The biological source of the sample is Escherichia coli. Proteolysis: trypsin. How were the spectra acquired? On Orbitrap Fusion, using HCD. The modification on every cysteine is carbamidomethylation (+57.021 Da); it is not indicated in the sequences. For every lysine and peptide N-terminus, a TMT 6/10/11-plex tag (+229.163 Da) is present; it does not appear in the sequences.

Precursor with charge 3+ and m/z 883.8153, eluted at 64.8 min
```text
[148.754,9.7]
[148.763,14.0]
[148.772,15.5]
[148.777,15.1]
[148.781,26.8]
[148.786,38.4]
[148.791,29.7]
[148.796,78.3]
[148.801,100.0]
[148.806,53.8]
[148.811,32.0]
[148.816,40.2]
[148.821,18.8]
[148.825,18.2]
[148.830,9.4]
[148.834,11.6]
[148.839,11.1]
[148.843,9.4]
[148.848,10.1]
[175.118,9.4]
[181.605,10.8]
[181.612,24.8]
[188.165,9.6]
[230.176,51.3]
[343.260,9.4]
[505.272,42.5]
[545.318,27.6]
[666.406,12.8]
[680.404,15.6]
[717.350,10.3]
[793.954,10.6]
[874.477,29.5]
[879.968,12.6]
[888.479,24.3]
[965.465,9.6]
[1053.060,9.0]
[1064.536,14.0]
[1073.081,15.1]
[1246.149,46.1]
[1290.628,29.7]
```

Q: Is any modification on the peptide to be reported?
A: No, nothing to report.

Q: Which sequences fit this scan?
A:
1. ISDLTDQKPEVTFPDTQTR, very strong

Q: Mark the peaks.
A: y1 = 175.118, b1 = 343.260, y4 = 505.272, b3 = 545.318, b8^2+ = 680.404, y6 = 717.350, b6 = 874.477, y13-NH3^2+ = 879.968, y13^2+ = 888.479, y8 = 965.465, y16^2+ = 1053.060, y9 = 1064.536, b15^2+ = 1073.081, y11 = 1290.628